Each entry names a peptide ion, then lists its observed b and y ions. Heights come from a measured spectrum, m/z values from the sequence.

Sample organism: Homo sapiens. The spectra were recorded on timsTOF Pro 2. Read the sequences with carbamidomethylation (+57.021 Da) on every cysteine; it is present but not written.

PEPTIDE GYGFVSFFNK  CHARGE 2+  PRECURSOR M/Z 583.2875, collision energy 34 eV
221.092[59.5] = b2,261.156[34.6] = y2,278.114[33.1] = b3,408.224[43.7] = y3,425.182[23.6] = b4,
524.250[21.7] = b5,555.293[19.7] = y4,642.325[66.2] = y5,741.393[50.0] = y6,888.461[27.6] = y7,
945.483[100.0] = y8

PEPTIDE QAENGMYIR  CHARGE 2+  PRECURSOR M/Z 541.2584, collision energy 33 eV
329.146[27.6] = b3,451.266[100.0] = y3,582.307[37.3] = y4,639.328[46.0] = y5,753.371[52.6] = y6,
882.414[61.0] = y7,907.398[26.8] = b8,953.451[30.3] = y8

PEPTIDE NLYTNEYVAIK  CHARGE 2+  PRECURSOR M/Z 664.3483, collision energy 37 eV
260.197[38.3] = y2,331.234[66.7] = y3,391.198[41.7] = b3,430.302[45.0] = y4,593.366[50.0] = y5,
722.408[60.0] = y6,836.451[30.8] = y7,937.499[100.0] = y8,1100.562[82.5] = y9

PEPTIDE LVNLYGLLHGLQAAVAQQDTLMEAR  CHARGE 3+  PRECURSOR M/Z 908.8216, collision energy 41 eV
327.203[64.2] = b3,375.199[32.5] = y3,506.239[8.3] = y4,546.261[37.5] = y9^2,603.350[48.3] = b5,
661.385[77.5] = b12^2,666.832[55.0] = y12^2,696.904[100.0] = b13^2,720.371[49.2] = y6,835.398[48.3] = y7,
886.540[33.3] = b8,963.456[50.0] = y8,1033.047[60.0] = y19^2,1053.571[7.5] = b20^2,1091.515[34.2] = y9,
1143.089[84.2] = y21^2,1162.552[7.5] = y10,1193.704[10.8] = b11,1199.631[45.8] = y22^2,1256.652[41.7] = y23^2,
1261.620[30.0] = y11,1332.658[31.7] = y12

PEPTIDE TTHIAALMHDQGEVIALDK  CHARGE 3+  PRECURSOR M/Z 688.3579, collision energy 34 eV
262.140[59.3] = y2,340.162[84.3] = b3,446.261[66.7] = y4,453.246[42.6] = b4,488.755[86.1] = b9^2,
524.283[50.0] = b5,546.269[100.0] = b10^2,612.815[83.3] = y11^2,708.404[38.0] = b7,752.864[82.4] = b14^2,
805.914[80.6] = y15^2,839.444[9.3] = b8,844.477[42.6] = y8,862.456[73.1] = y16^2,930.985[79.6] = y17^2,
972.536[44.4] = y9,1224.622[23.1] = y11

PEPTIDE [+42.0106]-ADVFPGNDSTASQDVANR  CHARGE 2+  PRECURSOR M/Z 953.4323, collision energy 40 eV
229.082[33.6] = b2,328.150[100.0] = b3,360.199[22.6] = y3,459.267[28.8] = y4,475.219[22.1] = b4,
572.271[25.7] = b5,574.294[4.0] = y5,702.353[35.8] = y6,789.385[31.4] = y7,858.363[41.2] = b8,
860.422[16.8] = y8,945.395[35.4] = b9,961.470[27.9] = y9,1048.502[15.5] = y10,1277.572[24.8] = y12,
1334.593[25.2] = y13,1431.646[22.1] = y14

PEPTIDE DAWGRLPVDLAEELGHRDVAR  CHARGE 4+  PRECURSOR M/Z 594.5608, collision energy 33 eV
345.224[40.1] = y3,350.182[64.6] = b6^2,405.720[51.2] = y7^2,462.262[77.9] = y8^2,526.783[100.0] = y9^2,
586.273[51.8] = b5,591.305[51.8] = y10^2,597.817[63.4] = b11^2,626.823[40.1] = y11^2,683.365[15.1] = y12^2,
699.357[50.0] = b6,740.879[42.4] = y13^2,796.410[29.1] = b7,810.433[12.8] = y7,838.939[12.2] = y15^2,
895.478[71.5] = b8,895.481[47.1] = y16^2,1010.505[16.9] = b9

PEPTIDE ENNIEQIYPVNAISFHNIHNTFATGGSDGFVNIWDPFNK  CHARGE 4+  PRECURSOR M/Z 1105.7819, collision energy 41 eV
358.136[38.5] = b3,505.277[22.9] = y4,600.262[30.2] = b5,620.304[100.0] = y5,728.321[21.4] = b6,
806.383[42.7] = y6,841.405[22.9] = b7,919.467[28.1] = y7,1033.510[18.8] = y8,1101.521[32.8] = b9,
1132.579[26.0] = y9,1174.575[43.8] = b20^2,1225.098[38.0] = b21^2,1279.647[25.0] = y10

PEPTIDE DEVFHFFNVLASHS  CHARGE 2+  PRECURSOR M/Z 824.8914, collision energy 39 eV
243.109[95.6] = y2,245.077[100.0] = b2,330.141[80.4] = y3,344.145[62.5] = b3,401.178[50.9] = y4,
491.214[65.2] = b4,514.262[42.8] = y5,613.330[19.6] = y6,628.273[63.4] = b5,727.373[37.5] = y7,
775.341[31.2] = b6,874.442[47.3] = y8,922.409[33.0] = b7,1021.510[76.8] = y9,1036.452[19.6] = b8,
1135.521[23.2] = b9,1158.569[44.7] = y10,1248.605[31.2] = b10,1305.637[52.7] = y11,1319.642[46.4] = b11

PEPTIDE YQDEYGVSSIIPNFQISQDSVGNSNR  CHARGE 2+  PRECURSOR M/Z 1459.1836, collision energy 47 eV
699.262[50.6] = b5,733.359[17.3] = y7,855.352[82.7] = b7,1063.476[80.2] = y10,1255.584[100.0] = b11,
1451.687[29.6] = y13,1565.730[48.1] = y14

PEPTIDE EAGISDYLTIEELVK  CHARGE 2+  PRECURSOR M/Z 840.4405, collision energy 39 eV
359.265[40.5] = y3,458.225[28.2] = b5,488.308[100.0] = y4,573.251[13.7] = b6,617.350[30.5] = y5,
730.435[42.7] = y6,831.482[25.2] = y7,944.566[26.0] = y8,1107.630[34.4] = y9,1222.656[17.6] = y10,
1309.689[58.8] = y11

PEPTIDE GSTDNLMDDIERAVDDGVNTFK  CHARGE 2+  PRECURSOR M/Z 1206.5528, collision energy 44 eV
665.362[64.4] = y6,719.303[12.6] = b7,780.389[100.0] = y7,834.330[27.6] = b8,949.357[41.4] = b9,
1065.521[56.3] = y10

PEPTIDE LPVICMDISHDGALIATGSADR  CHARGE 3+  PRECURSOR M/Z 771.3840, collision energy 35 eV
290.146[44.2] = y2,310.213[41.4] = b3,423.297[57.7] = b4,505.237[56.7] = y5,606.284[35.6] = y6,
642.321[51.0] = y13^2,669.813[81.7] = b12^2,677.321[62.5] = y7,705.331[84.6] = b13^2,742.379[70.2] = y15^2,
761.873[62.5] = b14^2,790.405[61.5] = y8,799.892[53.9] = y16^2,829.395[62.5] = b7,865.412[51.9] = y17^2,
903.489[37.5] = y9,945.428[76.0] = y18^2,1001.970[78.9] = y19^2,1031.548[9.6] = y11,1051.504[39.4] = y20^2,
1100.030[100.0] = y21^2,1370.666[52.9] = y14,1409.655[53.9] = b13,1483.750[67.3] = y15

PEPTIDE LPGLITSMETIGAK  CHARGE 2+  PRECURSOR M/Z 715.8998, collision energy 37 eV
211.144[36.3] = b2,268.166[46.5] = b3,275.171[27.9] = y3,381.250[39.4] = b4,388.255[23.4] = y4,
489.303[83.6] = y5,494.334[21.7] = b5,595.381[17.7] = b6,618.346[19.0] = y6,682.413[18.1] = b7,
749.386[18.1] = y7,836.418[25.7] = y8,937.466[100.0] = y9,1043.544[18.1] = b10,1050.550[21.7] = y10,
1163.634[39.4] = y11,1220.656[18.1] = y12,1317.708[21.2] = y13